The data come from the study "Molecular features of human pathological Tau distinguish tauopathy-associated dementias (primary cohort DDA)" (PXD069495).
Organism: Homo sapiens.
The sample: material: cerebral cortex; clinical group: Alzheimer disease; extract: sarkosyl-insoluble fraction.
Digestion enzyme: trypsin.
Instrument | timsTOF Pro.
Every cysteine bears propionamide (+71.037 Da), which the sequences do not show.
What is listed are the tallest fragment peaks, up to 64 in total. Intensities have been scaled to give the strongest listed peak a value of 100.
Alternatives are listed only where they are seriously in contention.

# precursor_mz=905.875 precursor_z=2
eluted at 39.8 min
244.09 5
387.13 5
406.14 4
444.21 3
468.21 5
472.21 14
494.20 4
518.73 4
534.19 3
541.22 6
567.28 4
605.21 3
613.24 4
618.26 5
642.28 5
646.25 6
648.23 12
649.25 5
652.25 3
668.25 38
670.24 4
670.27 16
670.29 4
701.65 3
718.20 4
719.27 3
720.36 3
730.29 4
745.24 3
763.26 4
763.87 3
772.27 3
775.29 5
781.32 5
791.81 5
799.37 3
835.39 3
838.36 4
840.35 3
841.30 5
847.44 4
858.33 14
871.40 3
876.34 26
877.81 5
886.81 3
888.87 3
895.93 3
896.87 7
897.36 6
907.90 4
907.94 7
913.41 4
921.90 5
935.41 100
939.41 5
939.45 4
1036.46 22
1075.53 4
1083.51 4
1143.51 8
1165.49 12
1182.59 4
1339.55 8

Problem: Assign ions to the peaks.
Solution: 244.09 int NE, 444.21 a4, 468.21 y8²⁺, 472.21 b4, 494.20 y4, 518.73 y9²⁺, 534.19 int ECET, 646.25 b5, 668.25 y5, 670.27 y11²⁺, 775.29 b6, 781.32 y6, 791.81 y13²⁺, 838.36 y7, 858.33 b7-H2O, 876.34 b7, 896.87 p-H2O²⁺, 897.36 p-NH3²⁺, 935.41 y8, 1036.46 y9, 1143.51 b10, 1165.49 y10, 1339.55 y11

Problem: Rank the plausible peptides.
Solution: DINECETPGICM[Oxidation]N[Deamidated]GR
Confidence: 0.95
Lower-ranked matches: none

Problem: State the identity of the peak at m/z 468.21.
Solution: mz=468.21; ion=y8²⁺; description=the last 8 residues (PGICMNGR), charge 2+

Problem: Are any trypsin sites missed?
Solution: There are none.